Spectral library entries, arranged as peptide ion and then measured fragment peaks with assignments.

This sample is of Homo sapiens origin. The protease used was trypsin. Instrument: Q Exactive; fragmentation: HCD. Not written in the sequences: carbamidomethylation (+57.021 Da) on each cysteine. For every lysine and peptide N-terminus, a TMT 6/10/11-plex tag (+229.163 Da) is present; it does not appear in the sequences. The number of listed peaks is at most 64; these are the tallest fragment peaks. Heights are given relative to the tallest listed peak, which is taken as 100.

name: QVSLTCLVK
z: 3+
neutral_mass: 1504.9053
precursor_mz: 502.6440
ions:
  105.370: 3
  110.072: 17
  116.017: 5
  119.082: 8
  120.081: 7
  133.043: 32  # immonium C(cam)
  153.066: 4
  173.129: 2
  176.160: 3
  185.166: 2
  188.160: 2
  215.155: 3
  230.171: 33  # cleaved tag
  246.128: 15  # int(CL-CO)
  248.181: 9
  262.086: 3  # int(TC)
  263.663: 13
  272.669: 9
  274.122: 4  # int(CL)
  284.177: 4
  311.698: 1
  312.687: 2
  317.204: 2
  320.205: 3
  325.697: 5
  330.234: 6  # a1
  334.700: 3
  357.228: 1
  358.229: 39  # b1
  370.729: 5
  375.272: 4
  376.277: 97  # y1
  379.242: 4
  379.737: 4
  405.239: 1
  429.300: 6  # a2
  430.287: 7
  436.748: 2
  437.248: 3
  457.298: 36  # b2
  474.341: 4
  475.345: 100  # y2
  477.346: 3
  516.334: 4  # a3
  526.319: 26  # b3-H2O
  543.329: 3
  544.331: 70  # b3
  588.430: 31  # y3
  629.420: 9  # a4
  639.406: 9  # b4-H2O
  657.414: 32  # b4
  714.439: 5
  730.458: 3
  740.452: 27  # b5-H2O
  748.461: 13  # y4
  750.451: 1
  758.464: 18  # b5
  809.477: 5
  827.484: 12
  849.494: 4
  872.484: 1
  890.503: 6  # a6
  900.471: 4
  918.493: 9  # b6
Match probability: 99%

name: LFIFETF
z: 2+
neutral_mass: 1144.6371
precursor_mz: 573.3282
ions:
  102.056: 15  # immonium E
  103.054: 3
  110.072: 7
  120.081: 100  # immonium F
  120.089: 2
  121.572: 1
  133.061: 2
  158.093: 1
  166.087: 34  # y1
  185.092: 1
  186.092: 1
  203.103: 1
  213.087: 2
  218.060: 1
  221.129: 4
  230.171: 22  # cleaved tag
  248.181: 2
  249.123: 4  # y2-H2O
  257.149: 1
  267.135: 13  # y2
  277.119: 4  # int(FE)
  315.261: 11  # a1
  329.241: 1
  331.248: 1
  332.161: 1
  343.255: 33  # b1
  360.156: 2
  376.276: 6
  456.341: 2
  462.327: 7  # a2
  473.328: 1
  489.322: 2
  490.323: 69  # b2
  515.340: 1
  555.400: 1
  575.415: 11  # a3
  576.412: 4
  602.415: 2
  603.408: 56  # b3
  626.444: 5
  628.422: 2
  649.397: 1
  722.476: 6
  725.998: 1
  741.506: 2
  749.461: 1
  750.478: 21  # b4
  851.516: 5
  879.526: 10  # b5
Match probability: 98%

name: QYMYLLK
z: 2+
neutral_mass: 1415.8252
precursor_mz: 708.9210
ions:
  101.072: 7  # immonium Q
  102.055: 3
  110.072: 69
  120.081: 28
  133.043: 4
  136.076: 17  # immonium Y
  143.118: 4
  147.077: 5
  155.082: 6
  157.134: 4
  159.092: 9
  169.097: 3
  173.150: 4
  175.119: 9
  175.157: 5
  176.160: 7
  188.160: 11
  226.120: 4
  230.171: 100  # cleaved tag
  244.130: 11
  248.181: 84
  287.193: 5
  295.112: 4
  301.208: 5
  330.235: 13  # a1
  343.255: 5
  358.230: 25  # b1
  372.283: 5
  376.276: 64  # y1
  400.277: 9
  414.293: 3
  473.332: 10
  475.345: 14
  489.361: 21  # y2
  490.310: 5
  493.299: 6  # a2
  504.339: 5
  513.361: 6
  515.303: 6
  521.293: 17  # b2
  570.387: 7
  593.391: 4
  602.444: 10  # y3
  622.415: 9
  624.335: 4  # a3
  649.372: 5
  652.334: 18  # b3
  715.398: 7
  733.450: 4
  765.498: 7
  769.971: 5
  787.402: 4  # a4
  812.516: 3
  815.394: 18  # b4
  816.384: 7
  827.016: 4
  896.557: 7  # y5
  928.480: 13  # b5
  963.539: 6
  1041.561: 4  # b6
  1042.579: 3  # y6-NH3
  1059.610: 9  # y6
  1258.716: 10
  1259.718: 17
Match probability: 99%

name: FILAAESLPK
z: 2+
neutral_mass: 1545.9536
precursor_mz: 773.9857
ions:
  110.072: 25
  120.081: 19  # immonium F
  136.076: 6
  156.077: 20
  159.092: 6
  173.150: 5
  175.157: 4
  176.160: 5
  186.153: 4
  188.160: 7
  229.168: 4
  230.171: 100  # cleaved tag
  248.181: 25
  315.259: 5
  343.255: 8
  349.244: 17  # a1
  376.277: 35  # y1
  377.239: 49  # b1
  393.234: 4  # y5-NH3^2
  430.287: 7
  462.328: 11  # a2
  472.331: 4
  473.329: 96  # y2
  475.343: 9
  489.354: 4
  490.323: 44  # b2
  523.346: 9
  529.358: 6
  550.859: 6
  561.363: 6
  586.417: 8  # y3
  599.865: 8
  603.408: 31  # b3
  615.405: 6
  622.416: 5
  648.392: 4
  657.906: 8
  673.446: 13  # y4
  674.445: 29  # b4
  679.402: 4
  699.501: 9
  701.419: 6
  716.453: 7
  733.896: 5
  745.482: 14  # b5
  776.448: 12
  785.481: 4
  790.444: 7
  791.448: 7
  802.489: 8  # y5
  847.488: 6
  873.525: 12  # y6
  874.526: 21  # b6
  934.526: 5
  943.549: 9  # b7-H2O
  944.561: 16  # y7
  961.557: 21  # b7
  991.542: 5
  1056.633: 10  # b8-H2O
  1057.643: 13  # y8
  1074.639: 4  # b8
  1170.736: 4  # y9
  1389.835: 6
  1390.834: 7
Match probability: 99%

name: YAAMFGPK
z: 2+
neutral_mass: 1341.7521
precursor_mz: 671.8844
ions:
  110.072: 8
  120.081: 4  # immonium F
  136.076: 3  # immonium Y
  173.150: 4
  175.119: 2
  175.156: 5
  183.149: 3
  186.153: 5
  188.160: 11
  229.167: 5
  230.171: 100  # cleaved tag
  248.181: 13
  273.213: 8
  301.208: 23
  343.255: 3
  365.239: 8  # a1
  376.276: 19  # y1
  377.238: 3
  386.299: 6
  393.234: 16  # b1
  414.292: 18
  436.278: 4  # a2
  463.310: 13
  464.268: 14  # b2
  473.330: 17  # y2
  489.359: 3
  491.281: 3
  507.313: 2  # a3
  530.351: 18  # y3
  534.314: 3
  535.309: 20  # b3
  544.328: 4
  562.321: 3
  570.350: 2
  576.396: 7
  582.385: 8
  638.355: 4  # a4
  657.412: 2
  666.349: 16  # b4
  667.344: 4
  675.401: 2
  677.424: 15  # y4
  687.457: 3
  715.953: 5
  781.477: 2
  785.418: 3  # a5
  799.997: 5
  800.498: 5
  808.458: 5  # y5
  813.420: 7  # b5
  870.442: 5  # b6
  879.501: 5  # y6
  880.494: 3
  921.548: 2
  928.065: 3
  928.587: 4
  950.537: 6  # y7
  951.526: 2
  1113.601: 4
  1183.654: 3
  1184.657: 9
  1185.653: 10
  1186.659: 12
  1187.659: 15
Match probability: 99%